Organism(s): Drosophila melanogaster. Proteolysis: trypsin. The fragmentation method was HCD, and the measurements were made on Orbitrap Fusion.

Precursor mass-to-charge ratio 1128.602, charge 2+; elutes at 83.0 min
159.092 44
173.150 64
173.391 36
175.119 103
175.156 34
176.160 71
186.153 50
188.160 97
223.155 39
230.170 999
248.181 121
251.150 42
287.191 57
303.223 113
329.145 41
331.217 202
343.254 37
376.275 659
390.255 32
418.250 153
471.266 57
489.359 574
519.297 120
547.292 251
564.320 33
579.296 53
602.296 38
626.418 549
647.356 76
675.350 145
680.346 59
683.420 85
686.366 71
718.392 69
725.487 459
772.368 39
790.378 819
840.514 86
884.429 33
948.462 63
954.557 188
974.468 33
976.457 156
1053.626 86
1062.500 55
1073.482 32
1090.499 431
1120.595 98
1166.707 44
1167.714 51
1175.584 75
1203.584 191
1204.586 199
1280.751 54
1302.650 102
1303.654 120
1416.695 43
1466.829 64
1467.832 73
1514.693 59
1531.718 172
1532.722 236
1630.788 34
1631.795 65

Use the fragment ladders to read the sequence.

The uncharged mass of the precursor at m/z 1128.602 (2+) is 2255.189 Da.

The y ions, taken from the C-terminus, build up from water plus a proton (19.018):
y1 376.275: +357.257 = K(+229.16)
y2 489.359: +113.084 = L/I
y3 626.418: +137.059 = H
y4 725.487: +99.069 = V
y5 840.514: +115.027 = D
y6 954.557: +114.043 = N
y7 1053.626: +99.069 = V
y8 1166.707: +113.081 = L/I
y9 1280.751: +114.044 = N
y10 1466.829: +186.078 = W
From the final y ion to the full peptide (MH+): 789.37 = a stretch of undetermined residues

In the b series, reading runs from the N-terminus and begins at a proton (1.007):
b1 331.217: +330.210 = T with the terminal +229.16
b2 418.250: +87.033 = S
b3 547.292: +129.042 = E
b4 675.350: +128.058 = Q
b5 790.378: +115.028 = D
b6 976.457: +186.079 = W
b7 1090.499: +114.042 = N
b8 1203.584: +113.085 = L/I
b9 1302.650: +99.066 = V
b10 1416.695: +114.045 = N
b11 1531.718: +115.023 = D
b12 1630.788: +99.070 = V
How far from the last b ion to MH+ minus water? 607.40 = a stretch of undetermined residues

Spectrum assigned to [+229.1629]-TSEQDWNLVNDVHLK[+229.1629] (calc. 2255.195 Da). These steps cannot tell L from I.

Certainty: almost certain
Ion assignments: {"y1 +K[+229.1629]": 376.275, "y2 +L": 489.359, "y3 +H": 626.418, "y4 +V": 725.487, "y5 +D": 840.514, "y6 +N": 954.557, "y7 +V": 1053.626, "y8 +L": 1166.707, "y9 +N": 1280.751, "y10 +W": 1466.829, "b1 +[+229.1629]-T": 331.217, "b2 +S": 418.250, "b3 +E": 547.292, "b4 +Q": 675.350, "b5 +D": 790.378, "b6 +W": 976.457, "b7 +N": 1090.499, "b8 +L": 1203.584, "b9 +V": 1302.650, "b10 +N": 1416.695, "b11 +D": 1531.718, "b12 +V": 1630.788, "b13^2 +H": 884.429, "b5-H2O": 772.368, "b7-NH3": 1073.482, "b11-NH3": 1514.693, "a1": 303.223, "a2": 390.255, "a3": 519.297, "a4": 647.356, "a6": 948.462, "a7": 1062.500, "a8": 1175.584, "int(HL-CO)": 223.155, "int(HL)": 251.150, "int(VND)": 329.145, "W immonium": 159.092, "whole tag": 230.170, "y8 13C": 1167.714, "b8 13C": 1204.586, "b9 13C": 1303.654, "y10 13C": 1467.832, "b11 13C": 1532.722, "b12 13C": 1631.795}